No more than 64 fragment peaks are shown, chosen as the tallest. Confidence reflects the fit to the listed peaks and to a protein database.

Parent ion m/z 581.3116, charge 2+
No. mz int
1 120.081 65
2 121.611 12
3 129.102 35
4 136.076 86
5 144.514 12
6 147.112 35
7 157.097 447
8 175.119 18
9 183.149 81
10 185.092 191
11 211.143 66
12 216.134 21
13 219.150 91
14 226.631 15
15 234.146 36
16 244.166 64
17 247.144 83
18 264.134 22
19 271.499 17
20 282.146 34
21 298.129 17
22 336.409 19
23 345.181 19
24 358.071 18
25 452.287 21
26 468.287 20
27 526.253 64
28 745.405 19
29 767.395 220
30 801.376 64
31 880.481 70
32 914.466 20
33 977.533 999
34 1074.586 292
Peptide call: SPPILQYESK (very strong)
Modifications: none; Elemental formula: C53H84N12O17; Mass error: +0.8 ppm; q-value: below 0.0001; Taxon: Trichoplusia ni; Precursor neutral mass: 1160.609 Da; Order taken from the database: L5-Q6, Y7-E8
Peak labels: {"147.112": "y_1 +K", "234.146": "y_2 +S", "526.253": "y_4 +YE", "767.395": "y_6 +LQ", "880.481": "y_7 +I", "977.533": "y_8 +P", "1074.586": "y_9 +P", "185.092": "b_2 +SP", "282.146": "b_3 +P", "129.102": "y_1-H2O", "216.134": "y_2-H2O", "345.181": "y_3-H2O", "264.134": "b_3-H2O", "157.097": "a_2", "183.149": "internal PI-CO", "211.143": "internal PI", "452.287": "internal PILQ", "136.076": "immonium Y"}

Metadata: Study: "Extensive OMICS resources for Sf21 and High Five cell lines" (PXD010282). The study's record names Spodoptera frugiperda and Trichoplusia ni. Recorded for this sample: strain: High Five; material: cells; extract: tryptic peptides, high pH reversed-phase prefractionated; method: MaxQuant Andromeda peak list, HCD FTMS. Enzymatic digestion was performed using trypsin. Multiply charged fragments may be listed at their singly charged m/z, since the data were charge-deconvoluted.